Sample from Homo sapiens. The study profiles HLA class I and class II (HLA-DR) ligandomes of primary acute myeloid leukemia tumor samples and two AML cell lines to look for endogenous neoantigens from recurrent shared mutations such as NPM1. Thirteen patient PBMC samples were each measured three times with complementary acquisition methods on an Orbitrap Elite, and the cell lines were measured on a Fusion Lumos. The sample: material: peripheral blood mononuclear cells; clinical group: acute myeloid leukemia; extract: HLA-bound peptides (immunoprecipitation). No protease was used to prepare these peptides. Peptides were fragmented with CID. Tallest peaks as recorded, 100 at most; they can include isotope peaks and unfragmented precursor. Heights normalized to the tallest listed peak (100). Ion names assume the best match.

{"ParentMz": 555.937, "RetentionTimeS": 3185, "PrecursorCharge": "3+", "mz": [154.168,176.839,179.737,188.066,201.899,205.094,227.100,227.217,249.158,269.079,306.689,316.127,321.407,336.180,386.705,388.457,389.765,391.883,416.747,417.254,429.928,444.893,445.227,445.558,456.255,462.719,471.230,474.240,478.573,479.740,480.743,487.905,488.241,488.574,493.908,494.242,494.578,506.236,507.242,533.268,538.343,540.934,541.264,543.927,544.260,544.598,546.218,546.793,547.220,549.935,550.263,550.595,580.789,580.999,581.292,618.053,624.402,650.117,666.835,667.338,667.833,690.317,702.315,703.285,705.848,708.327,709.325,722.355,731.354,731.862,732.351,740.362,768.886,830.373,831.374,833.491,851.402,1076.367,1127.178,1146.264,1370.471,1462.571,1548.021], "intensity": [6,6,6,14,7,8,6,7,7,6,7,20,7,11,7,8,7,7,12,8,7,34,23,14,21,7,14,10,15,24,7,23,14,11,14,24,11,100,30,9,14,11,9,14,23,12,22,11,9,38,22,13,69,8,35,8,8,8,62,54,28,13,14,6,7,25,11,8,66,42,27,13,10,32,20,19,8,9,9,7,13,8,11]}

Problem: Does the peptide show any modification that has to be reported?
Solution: No, there is none to report.

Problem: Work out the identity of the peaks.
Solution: b4 (506.236), y9++ (580.789), b12++ (731.354), b11++ (666.835), b11++ iso1 (667.338), b12++ iso1 (731.862), precursor-H2O+++ (549.935), y9++ iso1 (581.292), y6 (830.373), b4 iso1 (507.242), b6 (708.327), y7++ (479.740), y4 (546.218), precursor-NH3+++ (550.263), y2-H2O (316.127), y6 iso1 (831.374), y7-NH3++ (471.230), y5 (702.315), b6-H2O (690.317), precursor-NH3+++ iso1 (550.595), b6 iso1 (709.325), b8-NH3++ (474.240), y4 iso1 (547.220), y1 (205.094), b12-H2O++ (722.355)

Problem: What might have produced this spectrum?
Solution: RAYDTTKQRPDEW
Probability: 0.99

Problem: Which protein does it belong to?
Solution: Phospholipid-transporting ATPase IA (ATP8A1, Q9Y2Q0), residues 1152 to 1164.